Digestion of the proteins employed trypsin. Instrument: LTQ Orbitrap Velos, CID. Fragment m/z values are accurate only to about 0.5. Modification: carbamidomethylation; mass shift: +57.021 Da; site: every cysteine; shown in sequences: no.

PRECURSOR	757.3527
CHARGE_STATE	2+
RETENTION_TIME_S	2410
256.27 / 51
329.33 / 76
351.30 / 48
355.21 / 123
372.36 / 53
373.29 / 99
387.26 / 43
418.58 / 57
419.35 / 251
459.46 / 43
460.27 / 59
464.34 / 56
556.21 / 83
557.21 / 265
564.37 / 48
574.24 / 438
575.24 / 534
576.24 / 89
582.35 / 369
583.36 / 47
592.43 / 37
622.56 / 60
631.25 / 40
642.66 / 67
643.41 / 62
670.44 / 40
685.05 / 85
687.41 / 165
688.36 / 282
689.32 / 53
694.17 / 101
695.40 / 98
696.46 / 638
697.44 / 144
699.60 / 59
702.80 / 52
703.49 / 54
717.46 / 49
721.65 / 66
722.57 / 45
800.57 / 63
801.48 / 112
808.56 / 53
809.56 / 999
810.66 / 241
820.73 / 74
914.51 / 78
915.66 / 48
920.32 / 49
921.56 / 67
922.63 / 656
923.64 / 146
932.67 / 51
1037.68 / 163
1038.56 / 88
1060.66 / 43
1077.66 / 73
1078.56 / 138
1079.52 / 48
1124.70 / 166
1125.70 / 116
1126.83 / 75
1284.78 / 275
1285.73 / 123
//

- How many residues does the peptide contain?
  It contains 12 residues.

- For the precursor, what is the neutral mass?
  In daltons, 1512.691, from (m/z − 1.00728) × 2.

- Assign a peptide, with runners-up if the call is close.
  QTCSDILNYYAR[Label:13C(6)15N(4)] (firm, 99%)

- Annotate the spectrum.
  y2	256.27
y3	419.35
y4	582.35
y5	696.46
y6	809.56
y7	922.63
y8	1037.68
y9	1124.70
y10	1284.78
b5	592.43
b8	932.67
b3-H2O	372.36
b3-NH3	373.29
b4-NH3	460.27
b5-H2O	574.24
b5-NH3	575.24
b6-H2O	687.41
b6-NH3	688.36
b7-H2O	800.57
b7-NH3	801.48
b8-H2O	914.51
b9-H2O	1077.66
b9-NH3	1078.56
b5-NH3 13C	576.24
y4 13C	583.36
b6-NH3 13C	689.32
y5 13C	697.44
y6 13C	810.66
y7 13C	923.64
y8 13C	1038.56
b9-NH3 13C	1079.52
y9 13C	1125.70
y10 13C	1285.73